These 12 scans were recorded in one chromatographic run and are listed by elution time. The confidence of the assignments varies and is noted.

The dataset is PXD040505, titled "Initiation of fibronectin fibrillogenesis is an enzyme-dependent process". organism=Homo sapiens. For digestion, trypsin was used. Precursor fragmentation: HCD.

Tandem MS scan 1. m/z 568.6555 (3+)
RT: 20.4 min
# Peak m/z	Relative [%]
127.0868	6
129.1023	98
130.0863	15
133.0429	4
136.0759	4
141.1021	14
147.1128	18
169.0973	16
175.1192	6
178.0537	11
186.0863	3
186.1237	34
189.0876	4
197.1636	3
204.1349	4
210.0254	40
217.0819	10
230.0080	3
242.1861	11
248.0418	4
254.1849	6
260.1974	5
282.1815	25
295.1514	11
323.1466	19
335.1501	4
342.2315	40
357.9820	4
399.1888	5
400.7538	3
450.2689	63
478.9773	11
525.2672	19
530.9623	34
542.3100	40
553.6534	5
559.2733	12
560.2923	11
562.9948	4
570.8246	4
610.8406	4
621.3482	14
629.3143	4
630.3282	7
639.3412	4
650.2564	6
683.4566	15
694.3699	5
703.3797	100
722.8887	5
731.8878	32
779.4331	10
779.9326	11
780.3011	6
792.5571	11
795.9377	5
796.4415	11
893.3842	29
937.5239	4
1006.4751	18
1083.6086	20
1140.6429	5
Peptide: LKGGAH[Carbamidomethyl]PGEGRVEVLK
Confidence: 45%
Competing matches: LK[Carbamidomethyl]GGAHPGEGRVEVLK (15%)
These differ only in where the modification sits.
Fragment matches for the first candidate: 703.38 [y13^2+]; 129.10 [y1-H2O]; 542.31 [y10^2+]; 530.96 [y15^3+]; 731.89 [y14^2+]; 282.18 [b3-NH3]; 1083.61 [y10]; 323.15 [int. GAH[Carbamidomethyl]]; 147.11 [y1]; 130.09 [y1-NH3]; 621.35 [b6]; 141.10 [b3-H2O^2+]; 242.19 [b2]; 779.93 [b15^2+ M+1]; 779.43 [b15^2+]; 694.37 [y13-H2O^2+]; 722.89 [b14^2+]; 260.20 [y2]; 795.94 [y15^2+]; 639.34 [y11^2+]; 400.75 [y7^2+]; 186.09 [int. GGA]

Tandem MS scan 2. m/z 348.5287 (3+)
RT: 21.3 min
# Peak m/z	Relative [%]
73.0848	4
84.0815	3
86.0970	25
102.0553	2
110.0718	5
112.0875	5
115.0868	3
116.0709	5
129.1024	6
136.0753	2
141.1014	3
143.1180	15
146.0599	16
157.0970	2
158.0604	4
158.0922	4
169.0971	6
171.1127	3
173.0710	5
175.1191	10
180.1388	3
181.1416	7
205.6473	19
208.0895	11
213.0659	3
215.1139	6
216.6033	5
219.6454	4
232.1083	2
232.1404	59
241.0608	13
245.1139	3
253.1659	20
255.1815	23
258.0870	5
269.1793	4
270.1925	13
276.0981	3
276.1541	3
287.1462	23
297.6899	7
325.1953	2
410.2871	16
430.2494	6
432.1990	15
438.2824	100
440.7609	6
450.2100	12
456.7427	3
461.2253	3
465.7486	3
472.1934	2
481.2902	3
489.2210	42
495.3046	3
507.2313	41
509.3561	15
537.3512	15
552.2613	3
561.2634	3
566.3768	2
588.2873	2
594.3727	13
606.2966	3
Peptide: IRPAVGW[Dioxidation]GR
Confidence: 90%
Fragment matches: 438.28 [b4]; 232.14 [y2]; 489.22 [y4-H2O]; 507.23 [y4]; 86.10 [imm(L/I)]; 253.17 [b2-NH3]; 410.29 [a4]; 143.12 [int. AV-CO]; 432.20 [y3-H2O]; 537.35 [b5]; 509.36 [a5]; 594.37 [b6]; 270.19 [b2]; 450.21 [y3]; 175.12 [y1]; 297.69 [b6^2+]; 215.11 [y2-NH3]; 129.10 [int. VG-CO]; 169.10 [int. PA]; 112.09 [imm(R-NH3)]; 219.65 [b4^2+]; 269.18 [b5^2+]; 158.09 [y1-NH3]; 141.10 [int. PA-CO]; 276.10 [int. GW[Dioxidation]]; 606.30 [y5]; 465.75 [y8^2+]; 171.11 [int. AV]; 566.38 [a6]; 157.10 [int. VG]

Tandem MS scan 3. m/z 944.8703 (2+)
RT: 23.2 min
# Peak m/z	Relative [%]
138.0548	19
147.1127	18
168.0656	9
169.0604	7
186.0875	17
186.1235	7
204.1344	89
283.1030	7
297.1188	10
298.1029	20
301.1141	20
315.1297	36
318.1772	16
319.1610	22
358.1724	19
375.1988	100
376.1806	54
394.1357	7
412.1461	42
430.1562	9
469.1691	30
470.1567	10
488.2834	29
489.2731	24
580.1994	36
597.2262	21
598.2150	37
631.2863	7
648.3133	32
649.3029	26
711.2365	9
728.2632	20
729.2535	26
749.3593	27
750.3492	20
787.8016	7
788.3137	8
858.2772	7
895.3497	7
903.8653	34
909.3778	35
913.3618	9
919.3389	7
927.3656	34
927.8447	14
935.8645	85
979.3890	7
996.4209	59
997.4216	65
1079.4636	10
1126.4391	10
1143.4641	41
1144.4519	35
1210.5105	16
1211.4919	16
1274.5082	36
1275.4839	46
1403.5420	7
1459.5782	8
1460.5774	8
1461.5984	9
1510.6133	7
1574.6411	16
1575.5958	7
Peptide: QGEN[Deamidated]GQMM[Oxidation]SC[Carbamidomethyl]TC[Carbamidomethyl]LGNGK
Confidence: 98%
Fragment matches: 375.20 [y4]; 204.13 [y2]; 935.86 [precursor-H2O^2+]; 997.42 [y9 M+1]; 996.42 [y9]; 412.15 [b4-H2O]; 1143.46 [y10]; 598.22 [b6-NH3]; 315.13 [b3]; 1274.51 [y11]; 648.31 [y6]; 469.17 [b5-H2O]; 488.28 [y5]; 749.36 [y7]; 729.25 [b7-NH3]; 597.23 [b6-H2O]; 298.10 [b3-NH3]; 301.11 [int. N[Deamidated]GQ]; 728.26 [b7-H2O]; 358.17 [y4-NH3]; 147.11 [y1]; 186.09 [b2]; 318.18 [y3]; 297.12 [b3-H2O]; 470.16 [b5-NH3]; 1079.46 [y10-CH4SO]; 1126.44 [y10-NH3]; 430.16 [b4]; 1460.58 [y13 M+1]; 1459.58 [y13]; 979.39 [y9-NH3]; 169.06 [b2-NH3]; 787.80 [y14^2+]; 1510.61 [y14-CH4SO]; 631.29 [y6-NH3]; 186.12 [y2-H2O]

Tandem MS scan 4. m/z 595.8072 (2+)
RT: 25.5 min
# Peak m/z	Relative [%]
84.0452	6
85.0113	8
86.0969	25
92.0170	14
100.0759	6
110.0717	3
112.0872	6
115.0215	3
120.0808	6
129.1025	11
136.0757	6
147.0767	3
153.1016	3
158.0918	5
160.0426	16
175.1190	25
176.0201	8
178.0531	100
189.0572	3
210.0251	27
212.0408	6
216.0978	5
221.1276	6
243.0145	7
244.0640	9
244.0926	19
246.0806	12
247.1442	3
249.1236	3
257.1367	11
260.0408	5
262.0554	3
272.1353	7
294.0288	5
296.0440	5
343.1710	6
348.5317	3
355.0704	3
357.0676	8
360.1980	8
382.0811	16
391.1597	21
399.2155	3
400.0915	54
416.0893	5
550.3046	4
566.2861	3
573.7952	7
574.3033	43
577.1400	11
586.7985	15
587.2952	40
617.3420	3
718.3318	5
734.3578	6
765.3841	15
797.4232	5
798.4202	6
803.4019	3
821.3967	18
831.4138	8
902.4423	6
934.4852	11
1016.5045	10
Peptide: [Carbamyl]-GRISC[Carbamidomethyl]TIANR
Confidence: 65%
Fragment matches: 587.30 [precursor-NH3^2+]; 86.10 [imm(L/I)]; 175.12 [y1]; 821.40 [y7]; 586.80 [precursor-H2O^2+]; 934.49 [y8]; 257.14 [b2]; 1016.50 [b9]; 360.20 [y3]; 831.41 [b7]; 272.14 [y2-NH3]; 734.36 [y6]; 112.09 [imm(R-NH3)]; 902.44 [b8]; 343.17 [y3-NH3]; 718.33 [b6]; 158.09 [y1-NH3]

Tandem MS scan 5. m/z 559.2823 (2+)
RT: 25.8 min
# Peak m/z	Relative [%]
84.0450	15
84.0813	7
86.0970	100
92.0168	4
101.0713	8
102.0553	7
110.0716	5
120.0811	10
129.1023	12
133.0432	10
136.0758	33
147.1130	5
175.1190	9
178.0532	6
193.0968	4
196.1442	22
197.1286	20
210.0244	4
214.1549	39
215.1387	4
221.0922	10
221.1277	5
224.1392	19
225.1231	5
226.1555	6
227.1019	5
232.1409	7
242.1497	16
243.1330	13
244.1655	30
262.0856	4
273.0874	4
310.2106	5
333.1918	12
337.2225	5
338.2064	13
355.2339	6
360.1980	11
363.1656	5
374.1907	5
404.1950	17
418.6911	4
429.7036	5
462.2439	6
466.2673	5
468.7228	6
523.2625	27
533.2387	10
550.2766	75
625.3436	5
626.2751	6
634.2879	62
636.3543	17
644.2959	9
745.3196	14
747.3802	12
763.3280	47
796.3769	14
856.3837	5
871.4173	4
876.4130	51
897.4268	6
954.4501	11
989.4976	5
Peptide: QLLEGE[Carbamidomethyl]ESR
Confidence: 20%
Competing matches: QLLEGEE[Carbamidomethyl]SR (20%)
These differ only in where the modification sits.
Fragment matches for the first candidate: 86.10 [imm(L/I)]; 550.28 [precursor-H2O^2+]; 634.29 [y5]; 876.41 [y7]; 763.33 [y6]; 214.15 [a2]; 224.14 [b2-H2O]; 242.15 [b2]; 84.05 [imm(E-H2O)]; 745.32 [y6-H2O]; 338.21 [b3-NH3]; 175.12 [y1]; 101.07 [a1]; 102.06 [imm(E)]; 355.23 [b3]; 466.27 [b4-H2O]; 225.12 [b2-NH3]; 429.70 [y7-H2O^2+]; 337.22 [b3-H2O]; 989.50 [y8]

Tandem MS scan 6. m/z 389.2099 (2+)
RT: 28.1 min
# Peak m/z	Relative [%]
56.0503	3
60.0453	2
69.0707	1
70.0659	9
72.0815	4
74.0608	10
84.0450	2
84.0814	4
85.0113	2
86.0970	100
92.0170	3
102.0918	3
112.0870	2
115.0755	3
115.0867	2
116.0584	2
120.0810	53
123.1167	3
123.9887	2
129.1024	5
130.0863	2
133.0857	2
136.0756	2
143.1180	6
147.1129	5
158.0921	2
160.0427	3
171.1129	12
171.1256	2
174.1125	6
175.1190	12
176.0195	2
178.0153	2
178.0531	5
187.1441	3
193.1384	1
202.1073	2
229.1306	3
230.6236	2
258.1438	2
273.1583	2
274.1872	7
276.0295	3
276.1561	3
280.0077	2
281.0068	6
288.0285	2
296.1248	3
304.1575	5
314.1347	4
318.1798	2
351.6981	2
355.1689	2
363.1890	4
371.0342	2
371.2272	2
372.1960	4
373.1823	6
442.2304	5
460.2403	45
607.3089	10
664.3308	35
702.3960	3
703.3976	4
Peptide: LGFPSEK
Confidence: 99%
Fragment matches: 86.10 [imm(L/I)]; 120.08 [imm(F)]; 460.24 [y4]; 664.33 [y6]; 171.11 [b2]; 607.31 [y5]; 70.07 [imm(P)]; 143.12 [a2]; 304.16 [y5^2+]; 442.23 [y4-H2O]; 129.10 [y1-H2O]; 147.11 [y1]; 363.19 [y3]; 314.13 [int. PSE]; 84.08 [imm(K-NH3)]; 276.16 [y2]; 296.12 [int. PSE-H2O]; 258.14 [y2-H2O]; 130.09 [y1-NH3]; 84.05 [imm(E-H2O)]; 230.62 [y4^2+]; 318.18 [b3]; 60.05 [imm(S)]

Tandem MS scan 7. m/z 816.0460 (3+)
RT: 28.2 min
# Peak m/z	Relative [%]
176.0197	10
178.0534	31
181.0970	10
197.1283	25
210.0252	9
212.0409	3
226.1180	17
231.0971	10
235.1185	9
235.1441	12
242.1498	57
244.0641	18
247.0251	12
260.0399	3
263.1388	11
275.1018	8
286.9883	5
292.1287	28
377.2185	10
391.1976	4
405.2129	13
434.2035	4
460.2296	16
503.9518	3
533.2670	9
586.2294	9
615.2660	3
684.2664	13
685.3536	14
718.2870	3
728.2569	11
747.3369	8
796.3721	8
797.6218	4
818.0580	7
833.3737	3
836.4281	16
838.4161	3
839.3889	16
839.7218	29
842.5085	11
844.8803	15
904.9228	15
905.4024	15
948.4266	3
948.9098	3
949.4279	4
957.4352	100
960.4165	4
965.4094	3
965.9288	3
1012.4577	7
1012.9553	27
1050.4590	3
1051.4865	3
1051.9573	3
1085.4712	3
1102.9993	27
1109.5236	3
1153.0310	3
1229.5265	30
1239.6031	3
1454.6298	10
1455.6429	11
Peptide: AAVYQPQPHPQPPPYGHC[Carbamidomethyl]VTDS
Confidence: 90%
Fragment matches: 957.44 [y17^2+]; 242.15 [b3]; 1229.53 [y11]; 292.13 [int. YQ]; 1012.96 [y18-NH3^2+]; 1103.00 [y19^2+]; 226.12 [int. QP]; 460.23 [int. PQPH]; 836.43 [b15^2+]; 844.88 [y15^2+]; 405.21 [b4]; 235.14 [int. VY-CO]; 263.14 [int. VY]; 1455.64 [y13 M+1]; 1454.63 [y13]; 377.22 [a4]; 533.27 [b5]; 235.12 [int. PH]; 1012.46 [y18-H2O^2+]; 391.20 [int. VYQ]; 718.29 [y6]; 948.91 [y17-NH3^2+]; 838.42 [b8-NH3]; 615.27 [y11^2+]; 948.43 [y17-H2O^2+]

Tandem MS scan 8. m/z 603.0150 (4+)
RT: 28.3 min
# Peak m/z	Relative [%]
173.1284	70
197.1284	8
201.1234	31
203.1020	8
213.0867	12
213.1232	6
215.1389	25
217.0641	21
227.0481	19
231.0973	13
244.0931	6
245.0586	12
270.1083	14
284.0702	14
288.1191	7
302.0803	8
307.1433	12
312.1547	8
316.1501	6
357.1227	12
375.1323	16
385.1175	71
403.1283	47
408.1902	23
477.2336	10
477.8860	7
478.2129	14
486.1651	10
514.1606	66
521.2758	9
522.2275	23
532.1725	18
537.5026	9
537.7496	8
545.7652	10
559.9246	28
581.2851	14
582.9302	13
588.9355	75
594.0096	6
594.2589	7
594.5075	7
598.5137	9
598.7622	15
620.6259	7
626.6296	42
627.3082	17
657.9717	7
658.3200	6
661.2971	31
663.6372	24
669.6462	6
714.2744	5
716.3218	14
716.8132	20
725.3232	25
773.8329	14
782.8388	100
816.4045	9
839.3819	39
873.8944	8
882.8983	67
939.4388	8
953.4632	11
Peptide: C[Pyro-carbamidomethyl]TGTELSLDQC[Carbamidomethyl]AHHGTHITC[Carbamidomethyl]K
Confidence: 75%
Fragment matches: 782.84 [y13^2+]; 588.94 [y15^3+]; 385.12 [b4-H2O]; 173.13 [int. LS-CO]; 882.90 [y15^2+]; 514.16 [b5-H2O]; 403.13 [b4]; 626.63 [y16^3+]; 839.38 [y14^2+]; 201.12 [int. LS]; 661.30 [y11^2+]; 559.92 [y14^3+]; 725.32 [y12^2+]; 215.14 [int. IT]; 408.19 [y3]; 522.23 [y13^3+]; 217.06 [a2]; 716.81 [y12-NH3^2+]; 227.05 [b2-H2O]; 532.17 [b5]; 375.13 [a4]; 598.76 [precursor-NH3^4+]; 716.32 [y12-H2O^2+]; 581.29 [y10^2+]; 270.11 [int. GTE-H2O]; 284.07 [b3-H2O]; 773.83 [y13-H2O^2+]; 231.10 [int. TE]; 307.14 [y2]; 245.06 [b2]; 213.09 [int. TE-H2O]; 953.46 [y8]; 545.77 [y9^2+]; 477.23 [y8^2+]; 521.28 [y4]; 816.40 [y7]; 598.51 [precursor-H2O^4+]; 197.13 [int. IT-H2O]; 203.10 [int. TE-CO]; 939.44 [y16^2+]; 302.08 [b3]; 873.89 [y15-H2O^2+]; 288.12 [int. GTE]; 669.65 [y17^3+]; 316.15 [int. SLD]; 244.09 [int. DQ]; 714.27 [b7-H2O]

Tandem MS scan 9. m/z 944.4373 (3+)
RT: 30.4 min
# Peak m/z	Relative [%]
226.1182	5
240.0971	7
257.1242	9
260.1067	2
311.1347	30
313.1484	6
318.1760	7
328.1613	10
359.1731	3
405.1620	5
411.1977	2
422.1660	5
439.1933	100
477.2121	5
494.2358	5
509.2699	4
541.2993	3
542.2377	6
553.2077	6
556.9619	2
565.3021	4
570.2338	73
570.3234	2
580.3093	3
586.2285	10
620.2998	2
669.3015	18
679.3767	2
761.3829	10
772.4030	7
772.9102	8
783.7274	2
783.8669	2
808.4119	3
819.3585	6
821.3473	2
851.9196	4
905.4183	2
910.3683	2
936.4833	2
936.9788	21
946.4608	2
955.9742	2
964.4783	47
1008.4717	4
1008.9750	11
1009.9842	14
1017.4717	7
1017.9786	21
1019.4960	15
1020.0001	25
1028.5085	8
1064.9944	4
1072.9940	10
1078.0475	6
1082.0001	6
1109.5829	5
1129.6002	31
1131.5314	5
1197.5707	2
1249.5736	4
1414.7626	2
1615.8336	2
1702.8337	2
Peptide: Q[Ammonia-loss]AQQMVQPQSP[Oxidation]VAVSQSKPGC[Carbamidomethyl]YDNGK
Confidence: 20%
Competing matches: Q[Ammonia-loss]AQQMVQPQSPVAVSQSKP[Oxidation]GC[Carbamidomethyl]YDNGK (15%)
These differ only in where the modification sits.
Fragment matches for the first candidate: 439.19 [b4]; 570.23 [b5]; 311.13 [b3]; 1017.98 [y19^2+]; 669.30 [b6]; 1009.98 [b19^2+]; 1008.98 [y19-H2O^2+]; 328.16 [int. AQQ]; 1072.99 [y20-H2O^2+]; 257.12 [int. QQ]; 318.18 [y3]; 313.15 [int. PQS]; 1082.00 [y20^2+]; 553.21 [b5-NH3]; 542.24 [a5]; 226.12 [int. QP]; 422.17 [b4-NH3]; 1131.53 [y21^2+]; 359.17 [int. QMV]; 411.20 [a4]; 910.37 [y8]; 905.42 [y17^2+]; 260.11 [int. QM]

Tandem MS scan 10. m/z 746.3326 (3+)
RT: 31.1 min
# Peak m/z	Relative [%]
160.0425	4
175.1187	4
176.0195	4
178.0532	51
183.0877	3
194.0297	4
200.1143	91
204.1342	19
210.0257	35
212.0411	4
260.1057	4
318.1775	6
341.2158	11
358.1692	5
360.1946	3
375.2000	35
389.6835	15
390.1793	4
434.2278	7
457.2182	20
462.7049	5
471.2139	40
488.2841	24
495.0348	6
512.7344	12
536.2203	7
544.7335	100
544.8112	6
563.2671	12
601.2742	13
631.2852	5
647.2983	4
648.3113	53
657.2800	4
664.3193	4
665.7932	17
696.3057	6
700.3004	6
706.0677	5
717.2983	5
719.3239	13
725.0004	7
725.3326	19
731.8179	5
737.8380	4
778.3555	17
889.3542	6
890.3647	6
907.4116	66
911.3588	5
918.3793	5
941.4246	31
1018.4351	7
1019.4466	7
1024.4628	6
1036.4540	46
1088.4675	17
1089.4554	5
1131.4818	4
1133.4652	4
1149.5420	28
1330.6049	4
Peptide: [Carbamyl]-RPHETGGYM[Oxidation]LEC[Carbamidomethyl]VC[Carbamidomethyl]LGNGK
Confidence: 85%
Fragment matches: 544.73 [b9^2+]; 200.11 [b1]; 907.41 [y8]; 648.31 [y6]; 1036.45 [y9]; 471.21 [b8^2+]; 375.20 [y4]; 941.42 [b8]; 1149.54 [y10]; 488.28 [y5]; 204.13 [y2]; 778.36 [b7]; 665.79 [b11^2+]; 1088.47 [b9]; 389.68 [b7^2+]; 601.27 [b10^2+]; 563.27 [b4]; 536.22 [b9-NH3^2+]; 1019.45 [y18^2+]; 434.23 [b3]; 725.00 [precursor-CH4SO^3+]; 1018.44 [y9-H2O]; 318.18 [y3]; 1024.46 [b9-CH4SO]; 631.29 [y6-NH3]; 462.70 [b8-NH3^2+]; 358.17 [y4-NH3]; 664.32 [b5]; 647.30 [b5-NH3]; 657.28 [b11-NH3^2+]; 260.11 [int. C[Carbamidomethyl]V]

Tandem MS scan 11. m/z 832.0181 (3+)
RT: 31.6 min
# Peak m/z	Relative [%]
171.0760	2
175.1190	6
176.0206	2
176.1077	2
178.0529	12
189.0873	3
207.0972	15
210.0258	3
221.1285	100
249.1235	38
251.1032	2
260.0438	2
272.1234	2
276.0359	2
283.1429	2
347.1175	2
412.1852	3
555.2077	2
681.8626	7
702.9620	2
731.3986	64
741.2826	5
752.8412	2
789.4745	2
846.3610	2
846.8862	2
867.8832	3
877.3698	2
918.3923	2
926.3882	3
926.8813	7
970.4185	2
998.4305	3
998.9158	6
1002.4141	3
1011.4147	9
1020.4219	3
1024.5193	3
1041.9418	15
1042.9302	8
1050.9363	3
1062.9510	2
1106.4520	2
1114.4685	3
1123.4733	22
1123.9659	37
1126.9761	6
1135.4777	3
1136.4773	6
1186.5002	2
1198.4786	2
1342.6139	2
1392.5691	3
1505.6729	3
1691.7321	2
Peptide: TFYSC[Carbamidomethyl]TTEGRQDGHLWC[Carbamidomethyl]STTS
Confidence: 90%
Fragment matches: 221.13 [a2]; 249.12 [b2]; 1123.97 [y19^2+ M+1]; 1123.47 [y19^2+]; 207.10 [y2]; 1041.94 [y18^2+]; 741.28 [y6]; 1114.47 [y19-H2O^2+]; 189.09 [y2-H2O]; 1135.48 [b19-H2O^2+]; 998.43 [y17^2+]; 867.88 [y15^2+]; 412.19 [b3]; 970.42 [b16^2+]; 918.39 [y16^2+]; 555.21 [y5]; 1186.50 [b10-NH3]; 877.37 [b15^2+]; 752.84 [y13^2+]; 251.10 [int. YS]; 347.12 [int. WC[Carbamidomethyl]]

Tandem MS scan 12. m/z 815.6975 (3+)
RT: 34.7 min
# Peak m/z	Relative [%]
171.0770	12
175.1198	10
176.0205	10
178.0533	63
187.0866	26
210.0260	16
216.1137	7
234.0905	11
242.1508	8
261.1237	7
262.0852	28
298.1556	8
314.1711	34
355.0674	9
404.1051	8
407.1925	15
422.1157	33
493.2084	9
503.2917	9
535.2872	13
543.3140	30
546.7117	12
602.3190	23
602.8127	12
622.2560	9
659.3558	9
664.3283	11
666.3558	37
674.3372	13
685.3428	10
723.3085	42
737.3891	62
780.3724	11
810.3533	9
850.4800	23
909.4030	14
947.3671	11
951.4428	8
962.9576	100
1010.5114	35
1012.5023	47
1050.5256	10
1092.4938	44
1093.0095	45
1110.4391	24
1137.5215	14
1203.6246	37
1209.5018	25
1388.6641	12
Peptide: C[Carbamidomethyl]TC[Carbamidomethyl]VGNGRGE[Carbamidomethyl]WTC[Carbamidomethyl]IAYSQLR
Confidence: 35%
Fragment matches: 962.96 [y16^2+]; 737.39 [y6]; 1012.50 [y17^2+]; 1092.49 [y18^2+]; 666.36 [y5]; 1010.51 [y8]; 422.12 [b3]; 262.09 [b2]; 850.48 [y7]; 234.09 [a2]; 175.12 [y1]; 503.29 [y4]; 242.15 [int. QL]; 404.11 [b3-H2O]